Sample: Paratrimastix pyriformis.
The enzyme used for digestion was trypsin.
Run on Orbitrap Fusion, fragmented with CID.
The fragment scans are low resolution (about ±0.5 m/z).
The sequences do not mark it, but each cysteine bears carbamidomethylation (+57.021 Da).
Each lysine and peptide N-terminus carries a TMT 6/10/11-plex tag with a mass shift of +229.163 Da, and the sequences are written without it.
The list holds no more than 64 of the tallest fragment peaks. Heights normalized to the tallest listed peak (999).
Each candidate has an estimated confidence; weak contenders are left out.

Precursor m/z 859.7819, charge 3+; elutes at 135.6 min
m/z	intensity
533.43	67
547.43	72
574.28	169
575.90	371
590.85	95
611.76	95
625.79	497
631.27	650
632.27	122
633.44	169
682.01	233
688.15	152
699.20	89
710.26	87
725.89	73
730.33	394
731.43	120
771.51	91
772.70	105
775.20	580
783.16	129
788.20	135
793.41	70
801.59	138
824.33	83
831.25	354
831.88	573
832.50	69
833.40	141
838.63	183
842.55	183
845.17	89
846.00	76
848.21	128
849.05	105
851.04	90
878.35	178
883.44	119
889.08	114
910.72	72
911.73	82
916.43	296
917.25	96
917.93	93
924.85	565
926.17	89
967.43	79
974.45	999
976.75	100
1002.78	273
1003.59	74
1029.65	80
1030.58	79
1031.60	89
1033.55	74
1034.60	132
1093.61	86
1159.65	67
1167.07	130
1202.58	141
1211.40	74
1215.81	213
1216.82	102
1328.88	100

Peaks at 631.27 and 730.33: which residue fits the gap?
Peak-to-peak difference 99.06; matches valine (V), residue mass 99.07.

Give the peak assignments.
y(6) 574.28; y(7) +G 631.27; y(8) +V 730.33; y(9) +W 916.43; y(10) +L 1029.65; y(17)(2+) 848.21; y(19)(2+) +PC 976.75; b(5) 883.44; b(7) +PI 1093.61; b(7)(2+) 547.43; b(8)(2+) +G 575.90; b(9)(2+) +V 625.79; b(10)(2+) +L 682.01; b(11)(2+) +G 710.26; b(12)(2+) +E 775.20; b(13)(2+) +L 831.88; b(14)(2+) +W 924.85; b(15)(2+) +V 974.45; b(16)(2+) +G 1002.78; b(20)(2+) 1167.07; b(21)(2+) +A 1202.58; y(19)-H2O(2+) 967.43; y(7) isotope 632.27; y(8) isotope 731.43; y(9) isotope 917.25

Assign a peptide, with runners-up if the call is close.
HMQPCPIGVLGELWVGGDGVAR
Certainty: confident